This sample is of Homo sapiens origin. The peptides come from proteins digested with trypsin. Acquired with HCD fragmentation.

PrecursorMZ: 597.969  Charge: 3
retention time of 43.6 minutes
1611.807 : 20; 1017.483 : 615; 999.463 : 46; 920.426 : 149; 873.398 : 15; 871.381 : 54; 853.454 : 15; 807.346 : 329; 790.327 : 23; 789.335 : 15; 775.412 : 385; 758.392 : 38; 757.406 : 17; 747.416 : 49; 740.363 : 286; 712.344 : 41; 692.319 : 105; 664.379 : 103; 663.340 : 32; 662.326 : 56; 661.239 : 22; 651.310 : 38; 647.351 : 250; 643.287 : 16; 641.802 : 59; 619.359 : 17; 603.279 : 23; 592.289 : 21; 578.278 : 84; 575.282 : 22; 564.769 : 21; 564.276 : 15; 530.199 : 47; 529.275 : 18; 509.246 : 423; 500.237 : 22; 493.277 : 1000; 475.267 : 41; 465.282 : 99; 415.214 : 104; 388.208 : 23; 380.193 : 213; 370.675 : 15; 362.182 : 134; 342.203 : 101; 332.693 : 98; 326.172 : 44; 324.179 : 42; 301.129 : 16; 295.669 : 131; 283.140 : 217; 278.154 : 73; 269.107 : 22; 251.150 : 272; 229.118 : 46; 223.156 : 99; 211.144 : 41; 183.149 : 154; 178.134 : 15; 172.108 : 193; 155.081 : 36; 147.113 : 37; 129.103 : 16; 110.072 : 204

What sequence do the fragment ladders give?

With m/z 597.969 and charge 3+, the precursor has a neutral mass of 1790.885 Da.

With water plus a proton (19.018) as the starting point, the y ladder from the C-terminus reads:
y1 147.113: +128.095 = K
y2 278.154: +131.041 = M
y3 415.214: +137.060 = H
y4 578.278: +163.064 = Y
y5 692.319: +114.041 = N
y6 807.346: +115.027 = possibly D
y7 920.426: +113.080 = L/I
y8 1017.483: +97.057 = P
What is left from the last y ion to MH+: 774.41 = an unassigned stretch

Here is the b series, read from the N-terminus and starting from a proton (1.007):
b2 251.150: +250.143 = possibly H + L/I (order not shown)
b3 380.193: +129.043 = E
b4 493.277: +113.084 = L/I
b6 647.351: +154.074 = possibly G + P (order not shown)
b7 775.412: +128.061 = Q

Together the steps give [250.143 Da]EL[154.074 Da]QPL[115.027 Da]NYHMK, with each open stretch written as its mass. I and L are not distinguished.

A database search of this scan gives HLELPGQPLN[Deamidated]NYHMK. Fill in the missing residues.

250.143 = HL (calculated 250.143)
154.074 = PG (calculated 154.074)
115.027 = N[Deamidated] (calculated 115.027)
Calculated mass 1790.877 Da; observed 1790.885 Da.

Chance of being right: 95%
Assigned peaks:
493.277 b4+
1017.483 y8+
509.246 y8++
775.412 b7+
807.346 y6+
251.150 b2+
647.351 b6+
283.140 int. PGQ
380.193 b3+
110.072 H immonium
183.149 int. LP-CO
920.426 y7+
362.182 b3-H2O+
295.669 b5++
692.319 y5+
415.214 y3+
465.282 a4+
223.156 a2+
578.278 y4+
278.154 y2+
641.802 y11-NH3++
747.416 a7+
530.199 int. N[Deamidated]NYH
229.118 int. LN[Deamidated]
326.172 int. PLN[Deamidated]
324.179 b6++
475.267 b4-H2O+
211.144 int. LP
147.113 y1+
155.081 int. PG
388.208 b7++
603.279 int. PLN[Deamidated]NY
790.327 y6-NH3+
269.107 int. HM
592.289 p-NH3+++
757.406 b7-H2O+
619.359 a6+
129.103 y1-H2O+
301.129 int. YH